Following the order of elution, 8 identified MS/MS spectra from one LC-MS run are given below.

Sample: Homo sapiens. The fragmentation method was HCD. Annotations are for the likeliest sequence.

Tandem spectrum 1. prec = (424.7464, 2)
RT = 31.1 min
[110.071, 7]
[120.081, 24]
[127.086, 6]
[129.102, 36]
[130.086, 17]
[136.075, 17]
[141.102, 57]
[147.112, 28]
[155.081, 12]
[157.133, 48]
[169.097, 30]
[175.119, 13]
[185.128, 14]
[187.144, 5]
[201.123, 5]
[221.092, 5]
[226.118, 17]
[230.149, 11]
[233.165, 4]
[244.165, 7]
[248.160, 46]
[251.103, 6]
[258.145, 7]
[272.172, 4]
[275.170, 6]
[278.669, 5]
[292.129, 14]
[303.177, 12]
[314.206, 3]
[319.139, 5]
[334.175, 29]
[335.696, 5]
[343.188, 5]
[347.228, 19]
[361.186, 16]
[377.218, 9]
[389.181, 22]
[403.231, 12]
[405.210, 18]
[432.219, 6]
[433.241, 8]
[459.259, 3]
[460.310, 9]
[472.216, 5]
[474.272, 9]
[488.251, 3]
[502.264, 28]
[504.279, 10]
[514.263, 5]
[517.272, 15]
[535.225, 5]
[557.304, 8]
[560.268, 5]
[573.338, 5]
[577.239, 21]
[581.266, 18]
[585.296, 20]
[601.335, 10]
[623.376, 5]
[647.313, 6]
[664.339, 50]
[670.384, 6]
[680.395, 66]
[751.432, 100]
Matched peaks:
* 147.112 = y1 +K
* 248.160 = y2 +T
* 347.228 = y3 +V
* 460.310 = y4 +L
* 623.376 = y5 +Y
* 680.395 = y6 +G
* 751.432 = y7 +A
* 169.097 = b2 +PA
* 226.118 = b3 +G
* 389.181 = b4 +Y
* 502.264 = b5 +L
* 601.335 = b6 +V
* 129.102 = y1-H2O
* 130.086 = y1-NH3
* 230.149 = y2-H2O
* 141.102 = a2
* 361.186 = a4
* 474.272 = a5
* 573.338 = a6
* 201.123 = VT internal
* 221.092 = GY internal
* 292.129 = AGY internal
* 314.206 = LVT internal
* 334.175 = GYL internal
* 405.210 = AGYL internal
* 433.241 = GYLV internal
* 136.075 = immonium Y
Assignment: PAGYLVTK
Chance of being right: 99%

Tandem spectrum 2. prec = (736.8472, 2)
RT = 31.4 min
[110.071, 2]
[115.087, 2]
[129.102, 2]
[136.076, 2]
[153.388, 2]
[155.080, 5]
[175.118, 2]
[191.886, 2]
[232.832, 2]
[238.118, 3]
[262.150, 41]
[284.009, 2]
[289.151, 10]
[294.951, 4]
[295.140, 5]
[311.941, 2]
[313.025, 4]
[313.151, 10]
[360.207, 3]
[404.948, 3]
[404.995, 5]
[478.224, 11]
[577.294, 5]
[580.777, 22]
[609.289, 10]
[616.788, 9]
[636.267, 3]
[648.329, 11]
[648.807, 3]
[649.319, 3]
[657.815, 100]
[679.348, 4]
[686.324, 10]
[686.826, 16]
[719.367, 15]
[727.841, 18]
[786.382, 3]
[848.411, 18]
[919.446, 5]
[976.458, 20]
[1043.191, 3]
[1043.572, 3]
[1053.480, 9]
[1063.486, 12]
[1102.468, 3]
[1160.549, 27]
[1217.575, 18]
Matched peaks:
* 175.118 = y1 +R
* 262.150 = y2 +S
* 478.224 = y4 +TD
* 577.294 = y5 +V
* 648.329 = y6 +A
* 719.367 = y7 +A
* 848.411 = y8 +Q[Deamidated]
* 919.446 = y9 +A
* 976.458 = y10 +G
* 1063.486 = y11 +S
* 1160.549 = y12 +P
* 580.777 = y12^2
* 1217.575 = y13 +G
* 609.289 = y13^2
* 657.815 = y14^2 +P
* 686.324 = y15^2 +G
* 313.151 = b4
* 648.807 = y14-H2O^2
* 238.118 = b3-H2O
* 295.140 = b4-H2O
* 727.841 = precursor-H2O^2
* 155.080 = GP internal
* 686.826 = y15^2 M+1
Assignment: TGPGPSGAQ[Deamidated]AAVTDSR
Chance of being right: 99%

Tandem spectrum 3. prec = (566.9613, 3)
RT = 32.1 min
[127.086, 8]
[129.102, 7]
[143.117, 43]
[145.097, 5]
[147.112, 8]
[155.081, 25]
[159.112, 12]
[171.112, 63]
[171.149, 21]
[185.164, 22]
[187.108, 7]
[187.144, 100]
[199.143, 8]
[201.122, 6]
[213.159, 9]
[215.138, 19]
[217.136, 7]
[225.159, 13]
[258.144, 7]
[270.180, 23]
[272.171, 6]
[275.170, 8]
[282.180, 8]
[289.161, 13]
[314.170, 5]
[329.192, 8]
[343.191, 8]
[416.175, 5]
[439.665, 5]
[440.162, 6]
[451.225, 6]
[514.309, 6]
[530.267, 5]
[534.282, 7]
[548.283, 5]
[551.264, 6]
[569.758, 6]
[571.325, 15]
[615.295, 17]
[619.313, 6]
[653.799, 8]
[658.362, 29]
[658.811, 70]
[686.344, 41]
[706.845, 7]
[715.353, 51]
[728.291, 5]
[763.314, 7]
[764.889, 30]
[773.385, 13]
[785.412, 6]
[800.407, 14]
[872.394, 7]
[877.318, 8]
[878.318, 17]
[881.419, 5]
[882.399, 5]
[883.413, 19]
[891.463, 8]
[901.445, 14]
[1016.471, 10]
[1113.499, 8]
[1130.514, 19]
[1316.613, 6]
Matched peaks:
* 147.112 = y1 +K
* 514.309 = y4 +PNR
* 571.325 = y5 +G
* 658.362 = y6 +S
* 773.385 = y7 +D
* 901.445 = y8 +Q
* 451.225 = y8^2
* 1016.471 = y9 +D
* 1130.514 = y10 +N
* 615.295 = y11^2 +V
* 1316.613 = y12 +S
* 658.811 = y12^2
* 715.353 = y13^2 +L
* 764.889 = y14^2 +V
* 800.407 = y15^2 +A
* 171.112 = b2 +VA
* 270.180 = b3 +V
* 129.102 = y1-H2O
* 706.845 = y13-NH3^2
* 143.117 = a2
* 127.086 = GP-CO internal
* 155.081 = GP internal
* 159.112 = SV-CO internal
* 185.164 = VL-CO internal
* 187.108 = SV internal
* 201.122 = LS internal
* 213.159 = VL internal
* 416.175 = SVND internal
Assignment: VAVLSVNDQDSGPNRK
Chance of being right: 99%

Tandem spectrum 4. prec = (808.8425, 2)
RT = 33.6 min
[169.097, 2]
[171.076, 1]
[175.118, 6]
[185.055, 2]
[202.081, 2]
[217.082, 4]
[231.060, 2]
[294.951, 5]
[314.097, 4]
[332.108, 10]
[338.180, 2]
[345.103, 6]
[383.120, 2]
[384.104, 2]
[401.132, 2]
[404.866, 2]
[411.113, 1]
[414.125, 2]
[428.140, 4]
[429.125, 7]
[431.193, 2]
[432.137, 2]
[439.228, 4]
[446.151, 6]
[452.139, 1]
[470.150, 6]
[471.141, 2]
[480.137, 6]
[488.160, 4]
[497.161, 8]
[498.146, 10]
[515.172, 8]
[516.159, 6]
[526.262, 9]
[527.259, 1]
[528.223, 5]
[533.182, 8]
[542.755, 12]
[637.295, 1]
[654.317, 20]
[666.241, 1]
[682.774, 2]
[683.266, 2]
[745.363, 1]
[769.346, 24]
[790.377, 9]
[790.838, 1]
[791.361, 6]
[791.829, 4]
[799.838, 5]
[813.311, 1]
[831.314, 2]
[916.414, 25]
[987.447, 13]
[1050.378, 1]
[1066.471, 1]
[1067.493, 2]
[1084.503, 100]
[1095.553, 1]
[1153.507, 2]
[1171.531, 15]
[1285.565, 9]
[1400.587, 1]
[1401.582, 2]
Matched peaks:
* 175.118 = y1 +R
* 338.180 = y2 +Y
* 439.228 = y3 +T
* 526.262 = y4 +S
* 654.317 = y5 +Q
* 769.346 = y6 +D
* 916.414 = y7 +F
* 987.447 = y8 +A
* 1084.503 = y9 +P
* 542.755 = y9^2
* 1171.531 = y10 +S
* 1285.565 = y11 +N
* 217.082 = b2 +TN[Deamidated]
* 332.108 = b3 +D
* 446.151 = b4 +N
* 533.182 = b5 +S
* 637.295 = y5-NH3
* 314.097 = b3-H2O
* 428.140 = b4-H2O
* 429.125 = b4-NH3
* 515.172 = b5-H2O
* 516.159 = b5-NH3
* 683.266 = b7-H2O
* 831.314 = b8-NH3
* 799.838 = precursor-H2O^2
* 169.097 = PA internal
* 202.081 = NS internal
* 231.060 = N[Deamidated]D internal
* 345.103 = N[Deamidated]DN internal
* 431.193 = PAFD internal
* 432.137 = N[Deamidated]DNS internal
Assignment: TN[Deamidated]DNSPAFDQSTYR
Chance of being right: 99%

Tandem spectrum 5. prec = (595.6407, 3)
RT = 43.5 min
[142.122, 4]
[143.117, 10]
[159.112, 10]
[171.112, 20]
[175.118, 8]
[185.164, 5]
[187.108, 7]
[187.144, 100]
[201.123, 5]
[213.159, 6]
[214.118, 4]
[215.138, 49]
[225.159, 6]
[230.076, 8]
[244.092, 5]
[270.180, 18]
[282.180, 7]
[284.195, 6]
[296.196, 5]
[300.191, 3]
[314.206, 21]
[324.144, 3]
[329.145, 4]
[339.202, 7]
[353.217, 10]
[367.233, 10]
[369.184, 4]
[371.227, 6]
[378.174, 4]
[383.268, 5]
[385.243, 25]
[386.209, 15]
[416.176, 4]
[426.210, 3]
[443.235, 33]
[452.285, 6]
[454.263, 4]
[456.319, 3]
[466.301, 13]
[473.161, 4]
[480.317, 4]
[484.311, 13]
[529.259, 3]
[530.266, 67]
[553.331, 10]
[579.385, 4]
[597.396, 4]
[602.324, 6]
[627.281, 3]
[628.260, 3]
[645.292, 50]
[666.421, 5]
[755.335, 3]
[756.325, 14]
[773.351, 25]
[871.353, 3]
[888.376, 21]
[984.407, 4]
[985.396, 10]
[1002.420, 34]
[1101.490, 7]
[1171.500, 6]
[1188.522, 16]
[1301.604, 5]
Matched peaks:
* 175.118 = y1 +R
* 386.209 = y3 +PN
* 443.235 = y4 +G
* 530.266 = y5 +S
* 645.292 = y6 +D
* 773.351 = y7 +Q
* 888.376 = y8 +D
* 1002.420 = y9 +N
* 1101.490 = y10 +V
* 1188.522 = y11 +S
* 1301.604 = y12 +L
* 215.138 = b2 +TI
* 314.206 = b3 +V
* 385.243 = b4 +A
* 484.311 = b5 +V
* 597.396 = b6 +L
* 369.184 = y3-NH3
* 426.210 = y4-NH3
* 627.281 = y6-H2O
* 755.335 = y7-H2O
* 756.325 = y7-NH3
* 378.174 = y7-H2O^2
* 871.353 = y8-NH3
* 984.407 = y9-H2O
* 985.396 = y9-NH3
* 1171.500 = y11-NH3
* 296.196 = b3-H2O
* 367.233 = b4-H2O
* 466.301 = b5-H2O
* 579.385 = b6-H2O
* 666.421 = b7-H2O
* 187.144 = a2
* 456.319 = a5
* 143.117 = VA-CO internal
* 159.112 = SV-CO internal
* 171.112 = VA internal
* 185.164 = IV-CO internal
* 187.108 = SV internal
* 201.123 = LS internal
* 213.159 = IV internal
* 214.118 = VN internal
* 230.076 = ND internal
* 244.092 = DQ internal
* 270.180 = VAV internal
* 282.180 = VLS-H2O internal
* 284.195 = IVA internal
* 300.191 = VLS internal
* 329.145 = VND internal
* 371.227 = AVLS internal
* 416.176 = SVND internal
* 473.161 = NDQD internal
Assignment: TIVAVLSVNDQDSGPNR
Chance of being right: 99%

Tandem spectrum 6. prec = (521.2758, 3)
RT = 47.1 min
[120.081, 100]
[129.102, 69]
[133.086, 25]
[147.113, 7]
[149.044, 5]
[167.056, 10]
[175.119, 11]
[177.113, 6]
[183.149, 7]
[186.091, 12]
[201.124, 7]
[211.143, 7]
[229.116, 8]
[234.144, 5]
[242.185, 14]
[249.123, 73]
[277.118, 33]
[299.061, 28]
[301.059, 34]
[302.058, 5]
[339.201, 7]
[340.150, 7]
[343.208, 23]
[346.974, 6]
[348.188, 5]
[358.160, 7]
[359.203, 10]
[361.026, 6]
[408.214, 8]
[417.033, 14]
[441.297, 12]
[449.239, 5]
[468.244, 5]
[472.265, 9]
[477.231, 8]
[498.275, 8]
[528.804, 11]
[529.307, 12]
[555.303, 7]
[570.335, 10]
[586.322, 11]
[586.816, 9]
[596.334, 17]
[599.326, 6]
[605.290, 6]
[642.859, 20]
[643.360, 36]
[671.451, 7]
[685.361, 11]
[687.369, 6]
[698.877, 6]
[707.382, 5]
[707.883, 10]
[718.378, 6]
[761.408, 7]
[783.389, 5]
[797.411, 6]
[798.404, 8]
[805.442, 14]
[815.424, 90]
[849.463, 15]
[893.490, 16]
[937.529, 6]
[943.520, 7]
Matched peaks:
* 147.113 = y1 +K
* 234.144 = y2 +S
* 348.188 = y3 +N
* 477.231 = y4 +E
* 605.290 = y5 +Q
* 718.378 = y6 +L
* 815.424 = y7 +P
* 408.214 = y7^2
* 943.520 = y8 +K
* 472.265 = y8^2
* 528.804 = y9^2 +L
* 586.322 = y10^2 +D
* 642.859 = y11^2 +L
* 707.382 = y12^2 +E
* 277.118 = b2 +FE
* 129.102 = y1-H2O
* 797.411 = y7-H2O
* 798.404 = y7-NH3
* 698.877 = y12-NH3^2
* 249.123 = a2
* 183.149 = PL-CO internal
* 201.124 = LD-CO internal
* 211.143 = PL internal
* 229.116 = LD internal
* 242.185 = LK internal
* 339.201 = PLQ internal
* 340.150 = ELD-H2O internal
* 358.160 = ELD internal
* 468.244 = PLQE internal
* 120.081 = immonium F
* 529.307 = y9^2 M+1
* 643.360 = y11^2 M+1
* 707.883 = y12^2 M+1
Assignment: FELDLKPLQENSK via the M+1 peak
Chance of being right: 90%

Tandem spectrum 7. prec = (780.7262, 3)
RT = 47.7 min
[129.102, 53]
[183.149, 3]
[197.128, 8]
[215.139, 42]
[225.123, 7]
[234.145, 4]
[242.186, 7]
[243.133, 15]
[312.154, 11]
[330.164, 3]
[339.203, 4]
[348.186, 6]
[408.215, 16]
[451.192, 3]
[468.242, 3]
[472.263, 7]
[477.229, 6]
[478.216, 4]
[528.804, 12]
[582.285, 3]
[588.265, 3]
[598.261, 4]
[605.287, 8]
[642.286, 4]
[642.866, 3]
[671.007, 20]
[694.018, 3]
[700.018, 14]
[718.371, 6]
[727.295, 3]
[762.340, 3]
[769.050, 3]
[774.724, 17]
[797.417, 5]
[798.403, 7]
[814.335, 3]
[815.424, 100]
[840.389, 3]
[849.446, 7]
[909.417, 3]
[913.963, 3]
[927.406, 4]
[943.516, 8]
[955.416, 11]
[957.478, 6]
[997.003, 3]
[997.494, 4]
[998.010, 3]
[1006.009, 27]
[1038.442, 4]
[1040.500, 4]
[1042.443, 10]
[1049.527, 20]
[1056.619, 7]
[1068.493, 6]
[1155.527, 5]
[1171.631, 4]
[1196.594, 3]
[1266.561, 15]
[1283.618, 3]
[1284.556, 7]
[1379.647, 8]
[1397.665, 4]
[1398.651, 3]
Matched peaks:
* 234.145 = y2 +SK
* 348.186 = y3 +N
* 477.229 = y4 +E
* 605.287 = y5 +Q
* 718.371 = y6 +L
* 815.424 = y7 +P
* 408.215 = y7^2
* 943.516 = y8 +K
* 472.263 = y8^2
* 528.804 = y9^2 +L
* 1171.631 = y10 +D
* 642.866 = y11^2 +L
* 849.446 = y14^2 +HFE
* 913.963 = y15^2 +E
* 957.478 = y16^2 +S
* 1006.009 = y17^2 +P
* 671.007 = y17^3
* 1049.527 = y18^2 +S
* 700.018 = y18^3
* 243.133 = b2 +EL
* 330.164 = b3 +S
* 927.406 = b8
* 1284.556 = b11 +ELD
* 1397.665 = b12 +L
* 997.003 = b17^2
* 129.102 = y1-H2O
* 588.265 = y5-NH3
* 797.417 = y7-H2O
* 798.403 = y7-NH3
* 997.494 = y17-NH3^2
* 225.123 = b2-H2O
* 312.154 = b3-H2O
* 762.340 = b7-H2O
* 909.417 = b8-H2O
* 1038.442 = b9-H2O
* 1266.561 = b11-H2O
* 1379.647 = b12-H2O
* 215.139 = a2
* 774.724 = precursor-H2O^3
* 242.186 = LK internal
* 339.203 = PLQ internal
* 451.192 = PSEH internal
* 468.242 = PLQE internal
* 582.285 = PLQEN internal
* 598.261 = PSEHF internal
Assignment: ELSPSEHFELDLKPLQENSK
Chance of being right: 99%

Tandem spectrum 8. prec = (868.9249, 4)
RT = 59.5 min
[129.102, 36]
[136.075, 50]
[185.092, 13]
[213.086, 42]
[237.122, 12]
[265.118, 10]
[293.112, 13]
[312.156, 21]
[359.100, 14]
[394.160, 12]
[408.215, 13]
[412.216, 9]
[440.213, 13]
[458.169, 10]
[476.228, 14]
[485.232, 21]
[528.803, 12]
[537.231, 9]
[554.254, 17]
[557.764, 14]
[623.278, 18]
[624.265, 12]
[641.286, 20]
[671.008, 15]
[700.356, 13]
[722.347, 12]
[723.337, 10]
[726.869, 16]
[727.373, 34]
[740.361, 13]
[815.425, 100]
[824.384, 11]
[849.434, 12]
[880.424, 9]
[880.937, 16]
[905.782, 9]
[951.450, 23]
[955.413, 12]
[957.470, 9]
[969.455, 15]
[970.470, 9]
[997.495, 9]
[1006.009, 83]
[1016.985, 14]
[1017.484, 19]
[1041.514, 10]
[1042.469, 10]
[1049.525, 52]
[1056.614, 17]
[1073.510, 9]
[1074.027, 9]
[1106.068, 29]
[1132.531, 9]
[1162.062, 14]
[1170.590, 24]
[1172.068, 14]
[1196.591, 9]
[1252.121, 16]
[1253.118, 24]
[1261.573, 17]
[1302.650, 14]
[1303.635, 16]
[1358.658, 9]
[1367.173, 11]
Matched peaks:
* 815.425 = y7
* 408.215 = y7^2
* 1056.614 = y9 +LK
* 528.803 = y9^2
* 849.434 = y14^2
* 957.470 = y16^2 +SE
* 1006.009 = y17^2 +P
* 671.008 = y17^3
* 1049.525 = y18^2 +S
* 1106.068 = y19^2 +L
* 1170.590 = y20^2 +E
* 1252.121 = y21^2 +Y
* 1302.650 = y22^2 +T
* 213.086 = b2 +PD
* 312.156 = b3 +V
* 440.213 = b5 +GA
* 554.254 = b6 +N
* 641.286 = b7 +S
* 740.361 = b8 +V
* 969.455 = b10 +QT
* 1132.531 = b11 +Y
* 1261.573 = b12 +E
* 129.102 = y1-H2O
* 700.356 = y6-H2O
* 997.495 = y17-NH3^2
* 1162.062 = y20-NH3^2
* 537.231 = b6-NH3
* 623.278 = b7-H2O
* 624.265 = b7-NH3
* 722.347 = b8-H2O
* 723.337 = b8-NH3
* 951.450 = b10-H2O
* 185.092 = a2
* 412.216 = a5
* 237.122 = TY-CO internal
* 265.118 = TY internal
* 293.112 = YE internal
* 394.160 = TYE internal
* 485.232 = LQEN internal
* 136.075 = immonium Y
Assignment: PDVGANSVQTYELSPSEHFELDLKPLQENSK via the M+1 peak
Chance of being right: 90%